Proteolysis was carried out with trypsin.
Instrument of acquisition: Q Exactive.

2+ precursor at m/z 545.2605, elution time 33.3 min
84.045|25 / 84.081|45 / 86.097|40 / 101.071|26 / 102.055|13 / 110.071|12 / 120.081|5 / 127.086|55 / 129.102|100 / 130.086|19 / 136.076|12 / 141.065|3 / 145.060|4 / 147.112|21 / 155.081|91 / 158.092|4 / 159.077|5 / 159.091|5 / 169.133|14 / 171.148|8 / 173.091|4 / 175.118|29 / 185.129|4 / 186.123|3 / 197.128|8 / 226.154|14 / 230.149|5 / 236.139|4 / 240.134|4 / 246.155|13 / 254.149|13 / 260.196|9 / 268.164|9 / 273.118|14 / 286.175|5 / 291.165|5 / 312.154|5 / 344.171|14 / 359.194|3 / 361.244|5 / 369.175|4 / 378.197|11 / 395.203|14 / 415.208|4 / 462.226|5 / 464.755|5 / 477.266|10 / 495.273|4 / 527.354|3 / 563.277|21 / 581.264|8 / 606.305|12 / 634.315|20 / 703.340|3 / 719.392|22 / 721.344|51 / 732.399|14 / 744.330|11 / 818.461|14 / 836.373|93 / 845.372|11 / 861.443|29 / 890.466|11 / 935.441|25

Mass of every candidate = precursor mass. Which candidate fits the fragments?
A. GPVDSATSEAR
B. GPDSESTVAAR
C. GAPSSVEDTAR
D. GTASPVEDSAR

A: GPVDSATSEAR. Matching b and y ions: 11 for A, 4 for B, 3 for C and 3 for D.

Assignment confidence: 99%
Fragment annotation:
84.045	immonium E-H2O
102.055	immonium E
127.086	a2
141.065	internal SA-H2O
155.081	b2
158.092	y1-NH3
159.077	internal SA
169.133	internal PV-CO
173.091	internal AT
175.118	y1
197.128	internal PV
226.154	a3
236.139	b3-H2O
246.155	y2
254.149	b3
312.154	internal PVD
369.175	b4
462.226	y4
563.277	y5
634.315	y6
703.340	y7-H2O
721.344	y7
836.373	y8
935.441	y9
Further peaks fit a co-eluting peptide: SGQVLEVSGSK (2+, m/z 545.79): b2 145.060, y1 147.112, b3 273.118, y3 291.165, y4 378.197, y5 477.266, y6 606.305, y7 719.392, y8 818.461